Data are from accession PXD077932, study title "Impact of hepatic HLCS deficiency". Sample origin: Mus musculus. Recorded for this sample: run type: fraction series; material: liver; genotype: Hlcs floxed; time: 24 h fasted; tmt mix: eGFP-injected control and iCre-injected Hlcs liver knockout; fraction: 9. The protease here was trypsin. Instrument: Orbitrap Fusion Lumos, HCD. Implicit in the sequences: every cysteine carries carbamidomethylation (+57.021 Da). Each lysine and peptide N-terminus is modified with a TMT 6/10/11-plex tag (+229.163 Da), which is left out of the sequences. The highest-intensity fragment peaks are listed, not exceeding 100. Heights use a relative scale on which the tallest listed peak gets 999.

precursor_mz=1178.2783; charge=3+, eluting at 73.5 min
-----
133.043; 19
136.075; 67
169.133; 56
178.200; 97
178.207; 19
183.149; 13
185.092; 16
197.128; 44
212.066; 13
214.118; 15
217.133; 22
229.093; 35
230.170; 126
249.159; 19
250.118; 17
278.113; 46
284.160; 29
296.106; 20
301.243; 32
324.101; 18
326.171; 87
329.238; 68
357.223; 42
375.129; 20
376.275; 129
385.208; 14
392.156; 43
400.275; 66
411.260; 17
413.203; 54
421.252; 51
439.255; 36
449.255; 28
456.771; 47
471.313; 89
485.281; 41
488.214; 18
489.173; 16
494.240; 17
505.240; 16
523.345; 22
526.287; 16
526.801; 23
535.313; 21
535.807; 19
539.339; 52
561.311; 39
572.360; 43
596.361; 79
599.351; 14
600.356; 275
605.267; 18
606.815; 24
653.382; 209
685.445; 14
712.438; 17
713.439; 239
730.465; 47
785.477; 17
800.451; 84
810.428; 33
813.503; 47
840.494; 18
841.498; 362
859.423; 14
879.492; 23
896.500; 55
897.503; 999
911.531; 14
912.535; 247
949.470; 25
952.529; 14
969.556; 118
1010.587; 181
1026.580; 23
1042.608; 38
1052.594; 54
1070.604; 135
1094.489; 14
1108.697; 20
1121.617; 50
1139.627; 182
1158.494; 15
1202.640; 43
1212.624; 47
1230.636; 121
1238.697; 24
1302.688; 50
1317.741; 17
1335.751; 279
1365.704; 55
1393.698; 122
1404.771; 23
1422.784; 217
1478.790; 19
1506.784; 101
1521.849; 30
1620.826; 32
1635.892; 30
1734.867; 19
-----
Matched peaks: y1 at 376.28; y2 at 539.34; y3 at 596.36; y4 at 653.38; y5 at 800.45; y6 at 897.50; y6^2+ at 449.26; y7 at 1010.59; y8 at 1139.63; y9 at 1238.70; y10 at 1335.75; y11 at 1422.78; y12 at 1521.85; y13 at 1635.89; b1 at 329.24; b2 at 400.28; b3 at 471.31; b4 at 600.36; b5 at 713.44; b6 at 841.50; b7 at 912.54; b8 at 969.56; b9 at 1070.60; b10 at 1230.64; b11 at 1393.70; b12 at 1506.78; b13 at 1620.83; b14 at 1734.87; y8-18 at 1121.62; y8-18^2+ at 561.31; y10-18 at 1317.74; y11-18 at 1404.77; b8-17 at 952.53; b9-18 at 1052.59; b10-18 at 1212.62; a1 at 301.24; a4 at 572.36; a5 at 685.45; a6 at 813.50; a9 at 1042.61; a10 at 1202.64; a11 at 1365.70; a12 at 1478.79; internal PV-28 at 169.13; internal SP at 185.09; internal PV at 197.13; internal NV at 214.12; internal NN at 229.09; internal NY-28 at 250.12; internal NY at 278.11; internal VSP at 284.16; internal CY-28 at 296.11; internal CY at 324.10; internal PVE at 326.17; internal AAEL at 385.21; internal NNY at 392.16; internal SPVE at 413.20; internal PVEL at 439.26; internal YINN at 505.24; imm(C(cam)) at 133.04; imm(Y) at 136.08; cleaved tag at 230.17
Suggested sequence: VAAELQAGTCYINNYNVSPVELPFGGYK (very strong)
PTMs: only the fixed ones
Precursor mass error: +0.5 ppm
Matched intensity: 85%
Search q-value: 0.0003
Source protein: 4-trimethylaminobutyraldehyde dehydrogenase (Aldh9a1, Q9JLJ2)
Protein positions: 434-461
Organism: Mus musculus
Precursor neutral mass: 3531.813 Da
Order not fixed by the main ion series: none